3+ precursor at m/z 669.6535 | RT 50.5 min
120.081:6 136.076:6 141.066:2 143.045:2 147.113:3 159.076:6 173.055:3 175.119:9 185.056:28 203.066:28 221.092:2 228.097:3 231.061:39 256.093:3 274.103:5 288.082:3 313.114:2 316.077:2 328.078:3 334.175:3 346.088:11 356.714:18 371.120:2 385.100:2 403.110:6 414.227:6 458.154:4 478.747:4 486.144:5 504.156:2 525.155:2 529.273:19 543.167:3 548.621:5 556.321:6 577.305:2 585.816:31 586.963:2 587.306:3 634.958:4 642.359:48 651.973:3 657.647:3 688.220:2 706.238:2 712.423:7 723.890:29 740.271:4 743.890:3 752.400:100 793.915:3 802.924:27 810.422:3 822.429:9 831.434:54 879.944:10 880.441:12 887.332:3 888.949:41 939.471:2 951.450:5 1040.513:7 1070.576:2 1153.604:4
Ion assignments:
y1 +R	175.119
y5	556.321
y6 +R	712.423
y6²⁺	356.714
y7²⁺ +D	414.227
y8²⁺ +E	478.747
y9²⁺ +T	529.273
y10²⁺ +L	585.816
y11²⁺ +L	642.359
y12²⁺ +Y	723.890
y13²⁺ +G	752.400
y14²⁺ +T	802.924
y15²⁺ +G	831.434
y16²⁺ +D	888.949
b2 +DD	231.061
b3 +D	346.088
b4 +G	403.110
b5 +T	504.156
y7-NH3	810.422
y8-NH3	939.471
y9-NH3	1040.513
y10-NH3	1153.604
y10-NH3²⁺	577.305
y13-NH3²⁺	743.890
y14-H2O²⁺	793.915
y15-H2O²⁺	822.429
y16-H2O²⁺	879.944
y16-NH3²⁺	880.441
b3-H2O	328.078
b4-H2O	385.100
b5-H2O	486.144
b6-H2O	543.167
b7-H2O	706.238
a2	203.066
int. GT-H2O	141.066
int. GT	159.076
int. DG	173.055
int. GY	221.092
int. DGT-H2O	256.093
int. DGT	274.103
int. DDG	288.082
int. GYL	334.175
imm(Y)	136.076
Putative peptide: DDDGTGYLLTEDRPNGLR (99%)
Mods: none
Share of listed intensity explained: 87%
Observed mass: 2005.939 Da
Stretches of unproven order: P14-L17

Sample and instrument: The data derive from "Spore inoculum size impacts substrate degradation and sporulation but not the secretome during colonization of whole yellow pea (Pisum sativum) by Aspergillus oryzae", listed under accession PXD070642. Organisms in this study: Lathyrus oleraceus and Aspergillus oryzae RIB40. Aqueous extracts of colonized peas; SDC lysis, TCEP/CAA reduction-alkylation, Lys-C/trypsin digestion, C18 cleanup; nanoLC C18 85 min gradient, Orbitrap Exploris 480 DDA HCD, technical triplicates. The sample: material: aqueous extract of colonized pea; time: 7 days; medium: whole yellow pea (solid-state fermentation). Digestion: trypsin. The instrument in this experiment was Orbitrap Exploris 480.